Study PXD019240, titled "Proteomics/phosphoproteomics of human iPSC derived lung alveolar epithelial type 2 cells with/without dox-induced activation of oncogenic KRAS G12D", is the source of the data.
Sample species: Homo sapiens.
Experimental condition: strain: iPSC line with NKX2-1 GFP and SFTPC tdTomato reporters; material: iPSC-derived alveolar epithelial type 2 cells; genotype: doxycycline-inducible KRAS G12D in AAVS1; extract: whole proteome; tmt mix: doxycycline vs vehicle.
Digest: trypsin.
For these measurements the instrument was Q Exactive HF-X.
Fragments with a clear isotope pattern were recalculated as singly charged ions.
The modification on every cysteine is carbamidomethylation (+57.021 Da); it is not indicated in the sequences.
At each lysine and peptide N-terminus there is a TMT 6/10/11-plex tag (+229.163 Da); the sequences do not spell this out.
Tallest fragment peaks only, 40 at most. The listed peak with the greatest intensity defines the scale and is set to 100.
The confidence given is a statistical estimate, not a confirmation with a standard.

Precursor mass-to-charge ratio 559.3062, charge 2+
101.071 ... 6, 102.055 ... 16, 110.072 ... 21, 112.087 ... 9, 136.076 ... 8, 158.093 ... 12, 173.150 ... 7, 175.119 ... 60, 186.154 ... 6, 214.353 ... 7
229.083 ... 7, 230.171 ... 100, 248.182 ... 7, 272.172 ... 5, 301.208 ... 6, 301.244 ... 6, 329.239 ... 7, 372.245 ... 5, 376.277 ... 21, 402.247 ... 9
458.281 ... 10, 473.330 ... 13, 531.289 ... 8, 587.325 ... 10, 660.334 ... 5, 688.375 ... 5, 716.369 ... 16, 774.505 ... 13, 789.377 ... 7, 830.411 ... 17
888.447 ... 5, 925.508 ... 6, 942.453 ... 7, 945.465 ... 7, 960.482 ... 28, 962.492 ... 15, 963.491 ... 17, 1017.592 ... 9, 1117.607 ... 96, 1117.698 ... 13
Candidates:
* VEEENIR: 65%
* VEEELNR: 30%
Another sequence also explains some of the peaks.
Observed mass: 1116.598 Da
Peak annotations (first sequence):
101.071 ... 6 ?, 102.055 ... 16 imm E, 110.072 ... 21 ?, 112.087 ... 9 imm R-NH3, 136.076 ... 8 ?, 158.093 ... 12 y1-NH3, 173.150 ... 7 ?, 175.119 ... 60 y1, 186.154 ... 6 ?, 214.353 ... 7 ?
229.083 ... 7 ?, 230.171 ... 100 whole tag, 248.182 ... 7 ?, 272.172 ... 5 ?, 301.208 ... 6 ?, 301.244 ... 6 a1, 329.239 ... 7 b1, 372.245 ... 5 ?, 376.277 ... 21 ?, 402.247 ... 9 y3
458.281 ... 10 b2, 473.330 ... 13 ?, 531.289 ... 8 y4, 587.325 ... 10 b3, 660.334 ... 5 y5, 688.375 ... 5 a4, 716.369 ... 16 b4, 774.505 ... 13 ?, 789.377 ... 7 y6, 830.411 ... 17 b5
888.447 ... 5 ?, 925.508 ... 6 ?, 942.453 ... 7 ?, 945.465 ... 7 ?, 960.482 ... 28 ?, 962.492 ... 15 ?, 963.491 ... 17 ?, 1017.592 ... 9 ?, 1117.607 ... 96 precursor, 1117.698 ... 13 ?